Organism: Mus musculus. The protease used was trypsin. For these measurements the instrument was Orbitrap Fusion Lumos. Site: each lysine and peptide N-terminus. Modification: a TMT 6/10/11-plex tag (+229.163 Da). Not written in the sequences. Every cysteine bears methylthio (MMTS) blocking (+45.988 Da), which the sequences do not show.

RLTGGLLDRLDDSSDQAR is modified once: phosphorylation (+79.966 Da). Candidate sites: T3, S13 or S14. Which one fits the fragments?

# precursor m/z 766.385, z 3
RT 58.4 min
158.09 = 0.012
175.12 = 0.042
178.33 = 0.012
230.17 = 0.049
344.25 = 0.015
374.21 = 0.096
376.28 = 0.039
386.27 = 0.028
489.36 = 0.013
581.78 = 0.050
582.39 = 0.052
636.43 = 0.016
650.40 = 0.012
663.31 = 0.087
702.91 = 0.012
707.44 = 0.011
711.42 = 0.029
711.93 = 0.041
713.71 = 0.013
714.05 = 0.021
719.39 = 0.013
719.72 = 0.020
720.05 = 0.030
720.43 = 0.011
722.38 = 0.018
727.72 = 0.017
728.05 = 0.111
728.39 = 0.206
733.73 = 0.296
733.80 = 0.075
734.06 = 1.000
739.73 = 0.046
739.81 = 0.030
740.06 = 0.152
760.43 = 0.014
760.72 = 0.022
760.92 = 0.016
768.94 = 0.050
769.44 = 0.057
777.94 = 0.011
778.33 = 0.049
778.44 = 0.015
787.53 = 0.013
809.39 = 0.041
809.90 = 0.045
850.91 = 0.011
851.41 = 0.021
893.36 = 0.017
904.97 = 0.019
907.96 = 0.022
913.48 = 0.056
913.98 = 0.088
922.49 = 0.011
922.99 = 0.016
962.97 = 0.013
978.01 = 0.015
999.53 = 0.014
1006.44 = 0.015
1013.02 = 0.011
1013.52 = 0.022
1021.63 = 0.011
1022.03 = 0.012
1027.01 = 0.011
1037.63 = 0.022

Modified at T3: RLT[Phospho]GGLLDRLDDSSDQAR. Looking at y10++ at 581.78, y6 at 663.31 and y7 at 778.33, the match is with T3, not with S13. There is a fit between y10++ at 581.78, y6 at 663.31 and y7 at 778.33 and T3, and none between y10++ at 581.78, y6 at 663.31 and y7 at 778.33 and S14.

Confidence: very strong
Explained peaks: 733.73: precursor-H3PO4+++, 374.21: y3, 913.98: b15-H3PO4++ isotope, 663.31: y6, 769.44: b12-H3PO4++ isotope, 913.48: b15-H3PO4++, 582.39: b3-H3PO4, 581.78: y10++, 768.94: b12-H3PO4++, 778.33: y7, 230.17: tag ion, 809.90: y15++ isotope, 175.12: y1, 711.93: b11-H3PO4++ isotope, 809.39: y15++, 711.42: b11-H3PO4++, 386.27: b1, 1037.63: b8-H3PO4, 760.72: precursor-NH3+++, 851.41: y16-H3PO4++ isotope, 893.36: y8, 1006.44: y9, 719.39: b4-H2O, 158.09: y1-NH3, 850.91: y16-H3PO4++